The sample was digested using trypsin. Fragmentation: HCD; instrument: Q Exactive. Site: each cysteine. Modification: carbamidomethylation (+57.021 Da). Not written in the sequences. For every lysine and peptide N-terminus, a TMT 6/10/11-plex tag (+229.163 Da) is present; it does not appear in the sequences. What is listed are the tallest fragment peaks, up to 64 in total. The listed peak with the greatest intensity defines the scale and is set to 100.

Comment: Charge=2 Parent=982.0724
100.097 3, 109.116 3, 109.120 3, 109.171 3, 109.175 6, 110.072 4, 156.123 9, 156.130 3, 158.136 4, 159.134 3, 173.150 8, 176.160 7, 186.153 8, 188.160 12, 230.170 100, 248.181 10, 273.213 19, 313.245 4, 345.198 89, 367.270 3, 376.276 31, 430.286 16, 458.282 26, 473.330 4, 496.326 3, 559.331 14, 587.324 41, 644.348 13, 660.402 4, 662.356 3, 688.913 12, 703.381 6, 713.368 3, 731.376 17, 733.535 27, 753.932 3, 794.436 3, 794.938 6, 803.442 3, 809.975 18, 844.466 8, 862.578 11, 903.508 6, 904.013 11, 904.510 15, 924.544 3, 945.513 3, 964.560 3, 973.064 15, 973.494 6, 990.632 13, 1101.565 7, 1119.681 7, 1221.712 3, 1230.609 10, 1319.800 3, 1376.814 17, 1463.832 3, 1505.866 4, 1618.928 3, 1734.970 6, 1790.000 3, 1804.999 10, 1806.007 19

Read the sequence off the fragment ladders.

Since the precursor at m/z 982.0724 has charge 2+, its neutral mass is 1962.130 Da.

In the y series, reading runs from the C-terminus and begins at water plus a proton (19.018):
y1 376.276: +357.258 = K(+229.16)
y2 733.535: +357.259 = K(+229.16)
y3 862.578: +129.043 = E
y4 990.632: +128.054 = Q
y5 1119.681: +129.049 = E
y7 1319.800: +200.119 = a gap, perhaps L/I + S, or T + V
y8 1376.814: +57.014 = G
y9 1505.866: +129.052 = E
From the last y ion to the intact peptide (MH+): 457.27 = a gap, perhaps D + L/I, or E + V, or M + P, after taking off the terminal +229.16

Series: b; read from: N-terminus; start: a proton (1.007):
b1 345.198: +344.191 = D with the terminal +229.16
b2 458.282: +113.084 = L/I
b3 587.324: +129.042 = E
b4 644.348: +57.024 = G
b5 731.376: +87.028 = S
b6 844.466: +113.090 = L/I
b8 1101.565: +257.099 = a gap, perhaps A + W, or C(+57.02) + P, or E + Q
b9 1230.609: +129.044 = E
The last b ion falls 714.52 short of MH+ minus water, which corresponds to tentatively K(+229.16) + K(+229.16)

The matched peptide reads DLEGSLEQEKK and has a calculated mass of 1962.124 Da. Telling L from I takes more than these masses.

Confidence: very strong
Peak identities:
y1 +K: 376.276
y2 +K: 733.535
y3 +E: 862.578
y4 +Q: 990.632
y5 +E: 1119.681
y7 +SL: 1319.800
y7++: 660.402
y8 +G: 1376.814
y8++: 688.913
y9 +E: 1505.866
y10 +L: 1618.928
y10++: 809.975
b1 +D: 345.198
b2 +L: 458.282
b3 +E: 587.324
b4 +G: 644.348
b5 +S: 731.376
b6 +L: 844.466
b8 +EQ: 1101.565
b9 +E: 1230.609
b10++ +K: 794.436
b5-H2O: 713.368
a2: 430.286
a3: 559.331
a5: 703.381
precursor-H2O++: 973.064
whole tag: 230.170
b10++ M+1: 794.938